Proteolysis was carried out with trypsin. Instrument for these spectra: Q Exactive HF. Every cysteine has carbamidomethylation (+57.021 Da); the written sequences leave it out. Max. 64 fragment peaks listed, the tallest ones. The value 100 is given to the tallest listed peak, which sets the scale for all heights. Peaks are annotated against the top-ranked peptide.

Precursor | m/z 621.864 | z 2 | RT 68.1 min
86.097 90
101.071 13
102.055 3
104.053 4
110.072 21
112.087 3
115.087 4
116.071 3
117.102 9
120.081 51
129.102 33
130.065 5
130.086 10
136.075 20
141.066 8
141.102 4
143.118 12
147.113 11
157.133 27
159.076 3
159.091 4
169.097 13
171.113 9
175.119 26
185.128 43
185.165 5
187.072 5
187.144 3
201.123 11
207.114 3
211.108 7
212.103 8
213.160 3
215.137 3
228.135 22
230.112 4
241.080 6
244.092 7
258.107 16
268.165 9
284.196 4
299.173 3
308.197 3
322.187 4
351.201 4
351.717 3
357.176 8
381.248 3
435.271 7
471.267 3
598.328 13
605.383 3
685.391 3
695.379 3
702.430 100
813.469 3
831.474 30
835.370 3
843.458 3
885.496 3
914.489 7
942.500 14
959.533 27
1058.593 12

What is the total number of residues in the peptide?
11 amino acid residues.

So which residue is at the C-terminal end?
Arginine [R].

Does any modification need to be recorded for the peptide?
No, none to report.

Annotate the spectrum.
175.119 = y1+ +R | 322.187 = y2+ +F | 435.271 = y3+ +L | 605.383 = y5+ +AV | 702.430 = y6+ +P | 351.717 = y6++ | 831.474 = y7+ +E | 959.533 = y8+ +Q | 1058.593 = y9+ +V | 185.128 = b2+ +LA | 284.196 = b3+ +V | 813.469 = y7-H2O+ | 942.500 = y8-NH3+ | 471.267 = y8-H2O++ | 157.133 = a2+ | 141.102 = internal-PA-CO | 143.118 = internal-AV-CO | 169.097 = internal-PA | 171.113 = internal-AV | 185.165 = internal-VL-CO | 213.160 = internal-VL | 228.135 = internal-VQ | 230.112 = internal-QE-CO | 258.107 = internal-QE | 268.165 = internal-PAV | 299.173 = internal-AVQ | 357.176 = internal-VQE | 381.248 = internal-PAVL | 86.097 = imm. L/I | 101.071 = imm. Q | 102.055 = imm. E | 112.087 = imm. R-NH3 | 120.081 = imm. F

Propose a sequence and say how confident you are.
LAVQEPAVLFR (high, 99%)